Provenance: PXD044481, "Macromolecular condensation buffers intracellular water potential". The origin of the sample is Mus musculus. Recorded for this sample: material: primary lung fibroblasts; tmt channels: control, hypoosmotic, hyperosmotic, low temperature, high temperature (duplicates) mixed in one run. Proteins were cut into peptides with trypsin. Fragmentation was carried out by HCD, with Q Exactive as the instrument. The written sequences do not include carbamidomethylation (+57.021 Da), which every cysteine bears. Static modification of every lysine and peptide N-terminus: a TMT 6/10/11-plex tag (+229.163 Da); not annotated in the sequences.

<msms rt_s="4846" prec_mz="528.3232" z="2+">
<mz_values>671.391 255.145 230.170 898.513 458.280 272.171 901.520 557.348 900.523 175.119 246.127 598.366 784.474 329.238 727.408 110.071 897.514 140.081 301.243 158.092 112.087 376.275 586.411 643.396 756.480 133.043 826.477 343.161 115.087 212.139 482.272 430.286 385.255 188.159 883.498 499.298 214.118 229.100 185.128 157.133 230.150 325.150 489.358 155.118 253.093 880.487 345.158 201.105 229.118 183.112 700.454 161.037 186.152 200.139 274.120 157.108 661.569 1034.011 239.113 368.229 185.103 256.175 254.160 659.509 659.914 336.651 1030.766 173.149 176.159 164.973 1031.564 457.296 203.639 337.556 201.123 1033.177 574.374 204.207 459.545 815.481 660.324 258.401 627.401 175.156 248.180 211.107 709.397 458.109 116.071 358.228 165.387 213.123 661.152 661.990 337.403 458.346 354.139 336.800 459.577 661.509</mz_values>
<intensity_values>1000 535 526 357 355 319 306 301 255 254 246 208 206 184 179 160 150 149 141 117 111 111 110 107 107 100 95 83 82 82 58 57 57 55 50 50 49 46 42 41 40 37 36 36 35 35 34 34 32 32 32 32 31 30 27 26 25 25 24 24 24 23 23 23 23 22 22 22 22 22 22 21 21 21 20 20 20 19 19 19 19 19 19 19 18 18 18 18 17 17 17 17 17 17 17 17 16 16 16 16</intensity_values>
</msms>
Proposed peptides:
  VEVNIPR 0.99
Modified residues: only the fixed ones; Monoisotopic mass: 1054.6338 Da; Share of listed intensity explained: 59%; Backbone bonds with an ion: 6 of 6; Protein: Protein pelota homolog (Pelo, Q80X73); Neutral mass: 1054.632 Da; Order taken from the database: none
Marked peaks:
imm. R-NH3 112.087
y1-H2O 157.108
y1-NH3 158.092
y1 175.119
int EV-CO 201.123
int EV-H2O 211.107
int VN 214.118
int EV 229.118
tag ion 230.170
y2-H2O 254.160
y2-NH3 255.145
y2 272.171
a1 301.243
int EVN-H2O 325.150
b1 329.238
int EVN 343.161
y3-NH3 368.229
y3 385.255
a2 430.286
b2 458.280
y4-NH3 482.272
y4 499.298
b3 557.348
y5 598.366
a4 643.396
b4 671.391
y6-H2O 709.397
y6 727.408
a5 756.480
b5 784.474